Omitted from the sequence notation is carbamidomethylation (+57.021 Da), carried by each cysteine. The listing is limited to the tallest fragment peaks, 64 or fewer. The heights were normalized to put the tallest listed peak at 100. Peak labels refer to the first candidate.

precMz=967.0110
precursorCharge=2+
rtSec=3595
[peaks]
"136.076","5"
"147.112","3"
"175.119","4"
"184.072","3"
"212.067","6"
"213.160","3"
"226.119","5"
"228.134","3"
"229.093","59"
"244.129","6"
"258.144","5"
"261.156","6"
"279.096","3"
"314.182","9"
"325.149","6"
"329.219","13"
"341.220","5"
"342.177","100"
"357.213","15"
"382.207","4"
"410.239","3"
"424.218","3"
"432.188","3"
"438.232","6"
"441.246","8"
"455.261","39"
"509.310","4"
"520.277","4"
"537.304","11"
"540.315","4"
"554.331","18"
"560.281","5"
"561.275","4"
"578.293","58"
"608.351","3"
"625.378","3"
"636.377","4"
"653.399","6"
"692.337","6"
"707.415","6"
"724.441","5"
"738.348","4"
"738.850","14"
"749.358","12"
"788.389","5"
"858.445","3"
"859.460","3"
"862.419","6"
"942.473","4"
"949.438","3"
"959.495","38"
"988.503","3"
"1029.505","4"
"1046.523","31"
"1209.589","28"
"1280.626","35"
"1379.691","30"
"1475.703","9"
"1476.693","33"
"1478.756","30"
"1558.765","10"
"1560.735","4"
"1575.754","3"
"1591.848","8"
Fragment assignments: 136.08 is Imm-Y, 147.11 is y1, 212.07 is b2-17, 213.16 is internal-IV, 228.13 is internal-NL, 229.09 is b2, 244.13 is y2-17, 261.16 is y2, 314.18 is a3, 325.15 is b3-17, 341.22 is internal-NLI, 342.18 is b3, 382.21 is internal-PLGN, 424.22 is y3, 432.19 is internal-NPGY, 438.23 is b4-17, 455.26 is b4, 537.30 is b5-17, 554.33 is b5, 578.29 is y5, 636.38 is b6-17, 653.40 is b6, 692.34 is y6, 707.42 is b7-17, 724.44 is b7, 749.36 is y7, 942.47 is y9-17, 959.50 is y9, 1029.51 is y10-17, 1046.52 is y10, 1209.59 is y11, 1280.63 is y12, 1379.69 is y13, 1478.76 is y14, 1591.85 is y15
Assignment: NNLIVVAYSPLGNPGYNK (almost certain, 99%)
Modifications: none | Error: -1.6 ppm | Matched intensity: 76% | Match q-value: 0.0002 | From protein: NADP-dependent oxidoreductase domain-containing protein (PSYICH_LOCUS2751, A0A9P0G968) | Protein's organism: Psylliodes chrysocephalus | Neutral mass: 1932.007 Da

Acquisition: Organism: Psylliodes chrysocephalus. Sample conditions: material: whole body, adult females (pool of 4). Proteolytic enzyme: trypsin. The spectra come from Q Exactive, and fragmentation was by HCD.